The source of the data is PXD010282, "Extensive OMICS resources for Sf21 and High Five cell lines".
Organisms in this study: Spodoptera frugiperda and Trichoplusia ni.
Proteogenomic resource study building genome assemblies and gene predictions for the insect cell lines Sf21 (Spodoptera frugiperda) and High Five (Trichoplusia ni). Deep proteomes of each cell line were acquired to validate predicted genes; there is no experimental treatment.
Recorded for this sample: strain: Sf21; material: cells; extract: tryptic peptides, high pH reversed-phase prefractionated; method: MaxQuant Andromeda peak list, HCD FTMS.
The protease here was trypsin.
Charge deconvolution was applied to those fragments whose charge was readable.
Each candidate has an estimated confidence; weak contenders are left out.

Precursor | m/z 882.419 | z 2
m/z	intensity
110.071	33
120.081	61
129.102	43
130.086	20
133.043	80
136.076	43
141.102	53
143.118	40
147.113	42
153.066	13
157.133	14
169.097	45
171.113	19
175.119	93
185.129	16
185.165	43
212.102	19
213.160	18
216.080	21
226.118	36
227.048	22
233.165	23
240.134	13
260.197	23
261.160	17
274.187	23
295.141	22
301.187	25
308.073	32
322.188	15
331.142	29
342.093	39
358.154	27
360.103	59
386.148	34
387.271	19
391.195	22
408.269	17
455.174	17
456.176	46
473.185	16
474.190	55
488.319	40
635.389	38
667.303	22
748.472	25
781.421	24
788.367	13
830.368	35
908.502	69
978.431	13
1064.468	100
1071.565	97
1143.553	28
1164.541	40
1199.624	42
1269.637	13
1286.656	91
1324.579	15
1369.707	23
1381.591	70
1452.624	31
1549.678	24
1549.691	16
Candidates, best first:
* AVC(+57.02)M(+15.99)SQYC(+57.02)LFTIVR [confident, 99%]
Modifications: carbamidomethylation on C3, oxidation on M4 and carbamidomethylation on C8 | Share of listed intensity explained: 38%
Peaks accounted for:
* 175.119 = y1
* 274.187 = y2
* 387.271 = y3
* 488.319 = y4
* 635.389 = y5
* 748.472 = y6
* 908.502 = y7
* 1071.565 = y8
* 1199.624 = y9
* 1286.656 = y10
* 171.113 = b2
* 331.142 = b3
* 1269.637 = y10-NH3
* 788.367 = y12-H2O 2+
* 143.118 = a2
* 120.081 = imm. F
* 133.043 = imm. C(cam)
* 136.076 = imm. Y